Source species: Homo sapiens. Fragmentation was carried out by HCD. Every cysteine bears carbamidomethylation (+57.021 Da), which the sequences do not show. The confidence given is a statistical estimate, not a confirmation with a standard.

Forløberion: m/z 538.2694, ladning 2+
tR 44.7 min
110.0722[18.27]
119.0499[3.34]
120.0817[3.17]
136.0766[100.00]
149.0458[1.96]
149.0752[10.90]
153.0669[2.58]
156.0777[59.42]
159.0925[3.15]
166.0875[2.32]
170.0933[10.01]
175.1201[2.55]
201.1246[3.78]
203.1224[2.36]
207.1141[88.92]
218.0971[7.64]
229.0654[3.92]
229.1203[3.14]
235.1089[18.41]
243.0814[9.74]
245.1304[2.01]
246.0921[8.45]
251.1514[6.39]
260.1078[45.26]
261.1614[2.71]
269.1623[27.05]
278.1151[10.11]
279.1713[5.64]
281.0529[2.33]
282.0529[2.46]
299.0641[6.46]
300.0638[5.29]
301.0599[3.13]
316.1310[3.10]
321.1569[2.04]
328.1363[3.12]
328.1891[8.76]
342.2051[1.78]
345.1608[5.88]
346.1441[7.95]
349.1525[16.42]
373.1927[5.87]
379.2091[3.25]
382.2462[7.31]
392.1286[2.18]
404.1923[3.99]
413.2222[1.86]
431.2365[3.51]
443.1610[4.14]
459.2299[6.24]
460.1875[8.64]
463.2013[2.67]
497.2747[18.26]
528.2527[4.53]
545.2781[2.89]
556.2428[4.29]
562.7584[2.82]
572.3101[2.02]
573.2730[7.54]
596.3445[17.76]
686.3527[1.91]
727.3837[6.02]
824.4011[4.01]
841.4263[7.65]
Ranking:
1) AYNMVDIIH | 0.99
Formula: C48H74N12O14S; Monoisotopic mass: 1074.5168 Da; Matched intensity: 71%; Taxon: Homo sapiens; Precursor neutral mass: 1074.524 Da; Stretches of unproven order: A1-Y2
Annotated peaks:
ion	m/z
imm(Y)	136.08
a2	207.11
y1	156.08
y2	269.16
b2	235.11
imm(H)	110.07
y4	497.27
y5	596.34
b3	349.15
internal YN	278.12
internal VDI	328.19
internal NMVD	460.19
internal NM	246.09
internal MVD	346.14
y7	841.43
internal NM-CO	218.10
y3	382.25
y2-H2O	251.15
internal MVDI	459.23
y6	727.38
internal NMV	345.16
y7-NH3	824.40
internal DI-CO	201.12
internal DI	229.12
a3	321.16
internal DII	342.21